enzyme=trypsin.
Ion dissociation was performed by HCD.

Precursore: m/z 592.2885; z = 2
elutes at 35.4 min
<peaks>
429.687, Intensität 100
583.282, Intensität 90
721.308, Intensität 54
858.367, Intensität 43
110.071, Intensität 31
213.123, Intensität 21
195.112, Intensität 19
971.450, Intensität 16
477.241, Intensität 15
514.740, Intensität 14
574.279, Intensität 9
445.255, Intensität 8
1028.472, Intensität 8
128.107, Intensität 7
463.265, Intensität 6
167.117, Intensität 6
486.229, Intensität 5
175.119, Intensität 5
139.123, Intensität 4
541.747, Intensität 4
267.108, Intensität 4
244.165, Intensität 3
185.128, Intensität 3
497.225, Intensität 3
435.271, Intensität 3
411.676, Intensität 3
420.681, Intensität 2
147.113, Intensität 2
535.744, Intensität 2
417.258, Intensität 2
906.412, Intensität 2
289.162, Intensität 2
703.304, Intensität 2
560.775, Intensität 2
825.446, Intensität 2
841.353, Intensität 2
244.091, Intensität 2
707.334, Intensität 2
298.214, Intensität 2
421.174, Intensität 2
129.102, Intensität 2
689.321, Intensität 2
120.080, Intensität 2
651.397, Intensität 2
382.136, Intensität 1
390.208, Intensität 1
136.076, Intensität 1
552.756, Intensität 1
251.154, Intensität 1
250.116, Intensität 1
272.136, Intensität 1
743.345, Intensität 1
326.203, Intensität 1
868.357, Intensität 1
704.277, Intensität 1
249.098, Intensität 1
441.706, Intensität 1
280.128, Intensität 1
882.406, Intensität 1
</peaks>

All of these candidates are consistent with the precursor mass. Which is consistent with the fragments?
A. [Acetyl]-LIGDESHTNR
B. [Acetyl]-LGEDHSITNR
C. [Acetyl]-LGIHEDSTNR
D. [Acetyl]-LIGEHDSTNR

C ([Acetyl]-LGIHEDSTNR).

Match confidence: very high
Annotation:
| m/z | ion |
|---|---|
| 110.07 | immonium H |
| 128.11 | a1 |
| 175.12 | y1 |
| 185.13 | a2 |
| 195.11 | b2-H2O |
| 213.12 | b2 |
| 249.10 | int(HE-H2O) |
| 267.11 | int(HE) |
| 272.14 | y2-NH3 |
| 289.16 | y2 |
| 298.21 | a3 |
| 326.20 | b3 |
| 382.14 | int(HED) |
| 390.21 | y3 |
| 420.68 | y7-H2O^2+ |
| 421.17 | y7-NH3^2+ |
| 429.69 | y7^2+ |
| 435.27 | a4 |
| 445.26 | b4-H2O |
| 463.27 | b4 |
| 477.24 | y4 |
| 486.23 | y8^2+ |
| 514.74 | y9^2+ |
| 583.28 | p-H2O^2+ |
| 689.32 | b6-H2O |
| 703.30 | y6-H2O |
| 704.28 | y6-NH3 |
| 707.33 | b6 |
| 721.31 | y6 |
| 858.37 | y7 |
| 971.45 | y8 |
| 1028.47 | y9 |